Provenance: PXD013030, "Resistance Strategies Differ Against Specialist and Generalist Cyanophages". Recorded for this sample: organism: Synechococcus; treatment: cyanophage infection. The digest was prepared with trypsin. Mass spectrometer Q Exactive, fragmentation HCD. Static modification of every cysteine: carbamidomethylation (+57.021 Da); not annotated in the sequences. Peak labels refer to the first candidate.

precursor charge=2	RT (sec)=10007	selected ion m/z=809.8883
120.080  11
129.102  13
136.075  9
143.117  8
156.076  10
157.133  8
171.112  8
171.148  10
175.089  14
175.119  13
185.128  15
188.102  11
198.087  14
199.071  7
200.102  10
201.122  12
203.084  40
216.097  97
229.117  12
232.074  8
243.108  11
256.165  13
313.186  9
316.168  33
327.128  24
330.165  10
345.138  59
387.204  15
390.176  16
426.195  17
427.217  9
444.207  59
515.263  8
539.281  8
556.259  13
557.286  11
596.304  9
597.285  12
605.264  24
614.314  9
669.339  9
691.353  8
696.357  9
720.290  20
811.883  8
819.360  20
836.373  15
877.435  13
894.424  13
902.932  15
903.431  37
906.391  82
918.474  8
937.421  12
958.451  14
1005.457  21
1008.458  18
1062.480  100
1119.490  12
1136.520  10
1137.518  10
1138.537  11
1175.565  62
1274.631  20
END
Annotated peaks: [(120.080, "imm. F"), (143.117, "int. LG-CO"), (156.076, "y1"), (171.112, "int. LG"), (188.102, "a2"), (198.087, "b2-H2O"), (199.071, "b2-NH3"), (201.122, "int. EV-CO"), (216.097, "b2"), (229.117, "int. EV"), (243.108, "y2"), (327.128, "b3-H2O"), (330.165, "int. TEV"), (345.138, "b3"), (390.176, "y3"), (426.195, "b4-H2O"), (444.207, "b4"), (539.281, "b5-H2O"), (557.286, "b5"), (596.304, "b6-H2O"), (597.285, "b6-NH3"), (605.264, "y5"), (614.314, "b6"), (696.357, "b7-NH3"), (720.290, "y6"), (819.360, "y7"), (906.391, "y8"), (1005.457, "y9"), (1062.480, "y10"), (1175.565, "y11"), (1274.631, "y12")]
Sequence: NTEVLGVSVDSQFSH (0.99)
Modifications: none
Chemical formula: C69H107N19O26
Theoretical neutral mass: 1617.7635 Da
Mass error: -0.9 ppm
Intensity explained: 64%
Backbone bonds with an ion: 12 of 14
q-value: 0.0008
Precursor neutral mass: 1617.762 Da
Cleavage: one end was not made by the enzyme
Order taken from the database: N1-T2, S11-Q12